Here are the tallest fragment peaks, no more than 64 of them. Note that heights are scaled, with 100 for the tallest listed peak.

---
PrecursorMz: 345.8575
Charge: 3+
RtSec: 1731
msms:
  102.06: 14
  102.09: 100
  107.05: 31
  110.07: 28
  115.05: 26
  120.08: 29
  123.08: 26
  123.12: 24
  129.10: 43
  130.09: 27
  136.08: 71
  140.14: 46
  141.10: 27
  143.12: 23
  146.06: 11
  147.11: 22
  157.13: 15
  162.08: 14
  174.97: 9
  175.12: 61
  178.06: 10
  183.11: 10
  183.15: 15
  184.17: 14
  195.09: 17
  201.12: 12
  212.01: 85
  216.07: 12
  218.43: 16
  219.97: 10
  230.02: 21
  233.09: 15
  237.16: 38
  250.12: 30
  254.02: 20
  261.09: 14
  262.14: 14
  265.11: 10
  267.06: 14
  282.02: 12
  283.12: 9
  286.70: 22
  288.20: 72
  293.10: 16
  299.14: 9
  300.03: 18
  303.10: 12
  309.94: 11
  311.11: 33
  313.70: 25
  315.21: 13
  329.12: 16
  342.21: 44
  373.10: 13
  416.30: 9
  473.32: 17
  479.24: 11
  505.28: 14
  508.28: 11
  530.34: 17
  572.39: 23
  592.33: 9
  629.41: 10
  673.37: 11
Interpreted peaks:
* 102.06 = immonium E
* 136.08 = immonium Y
* 175.12 = y1
* 250.12 = a2
* 261.09 = b2-NH3
* 288.20 = y2
* 315.21 = y4++
* 530.34 = y3
* 629.41 = y4
Best hit: NYEVK(gg)LR (0.98)
Mods: a diglycine remnant of ubiquitin on K5
Molecular formula: C45H74N14O14
Explained intensity: 20%
Bond coverage: 4 of 6
Protein match: Helicase MOV-10 (MOV10, Q9HCE1)
Organism: Homo sapiens

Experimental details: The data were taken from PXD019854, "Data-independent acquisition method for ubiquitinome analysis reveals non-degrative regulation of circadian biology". The sample under study is from Homo sapiens. Experimental condition: strain: U2OS; material: cells; treatment: MG132 (proteasome inhibitor); dose: 10 µM; time: 4 h; medium: DMEM with 10% fetal bovine serum; extract: diGly (K-ε-GG) antibody enrichment; fraction: pool P2. The peptides come from proteins digested with trypsin. Which instrument and fragmentation? Q Exactive and HCD.